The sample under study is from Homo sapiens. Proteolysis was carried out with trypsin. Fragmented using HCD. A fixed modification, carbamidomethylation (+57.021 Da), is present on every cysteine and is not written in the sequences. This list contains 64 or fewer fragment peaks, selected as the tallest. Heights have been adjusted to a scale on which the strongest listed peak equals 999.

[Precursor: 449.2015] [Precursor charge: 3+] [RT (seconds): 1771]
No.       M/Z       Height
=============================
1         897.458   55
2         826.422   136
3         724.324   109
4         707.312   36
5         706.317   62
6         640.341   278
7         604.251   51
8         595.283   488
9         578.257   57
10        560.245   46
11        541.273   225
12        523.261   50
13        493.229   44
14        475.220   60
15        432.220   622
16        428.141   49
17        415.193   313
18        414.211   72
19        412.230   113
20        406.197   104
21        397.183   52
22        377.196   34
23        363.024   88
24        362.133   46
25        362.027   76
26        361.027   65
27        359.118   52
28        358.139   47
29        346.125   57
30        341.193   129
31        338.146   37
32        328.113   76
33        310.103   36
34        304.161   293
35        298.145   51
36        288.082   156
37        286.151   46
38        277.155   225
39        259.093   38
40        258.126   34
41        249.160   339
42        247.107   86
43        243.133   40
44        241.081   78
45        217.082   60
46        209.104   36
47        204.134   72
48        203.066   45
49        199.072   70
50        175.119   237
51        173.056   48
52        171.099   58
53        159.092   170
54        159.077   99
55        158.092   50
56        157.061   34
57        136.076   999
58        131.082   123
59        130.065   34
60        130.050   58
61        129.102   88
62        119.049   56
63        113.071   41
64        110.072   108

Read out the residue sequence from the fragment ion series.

With a charge of 3+, the precursor at m/z 449.2015 amounts to 1344.583 Da as a neutral molecule.

The y series goes from the C-terminus, and its starting value is water plus a proton (19.018):
y1 175.119: +156.101 = R
y2 304.161: +129.042 = E
y3 432.220: +128.059 = Q
y4 595.283: +163.063 = Y
y5 724.324: +129.041 = E
MH+ minus the last y ion: 621.27 = an open gap

b ladder as read from the N-terminus, with a proton (1.007) as the base:
b2 277.155: +276.148 = a gap that could be L/I + Y
b3 406.197: +129.042 = E
b4 493.229: +87.032 = S

From b 493.229, y 724.324 and the neutral mass: 129.04 = E

Partial sequence: [276.148]ESEEYQER.

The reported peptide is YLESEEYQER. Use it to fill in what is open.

276.148 Da is YL, whose residues add up to 276.147.
The whole peptide comes to 1344.583 Da, against 1344.583 measured.

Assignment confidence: 99%
Ions assigned:
136.076: Imm-Y
432.220: y3
595.283: y4
249.160: a2
415.193: y3-NH3
304.161: y2
175.119: y1
277.155: b2
724.324: y5
406.197: b3
241.081: EE-H2O internal
328.113: ESE-H2O internal
414.211: y3-H2O
199.072: ES-H2O internal
706.317: y5-H2O
475.220: b4-H2O
217.082: ES internal
346.125: ESE internal
578.257: y4-NH3
298.145: y4²⁺
158.092: y1-NH3
286.151: y2-H2O
493.229: b4
243.133: LE internal
259.093: EE internal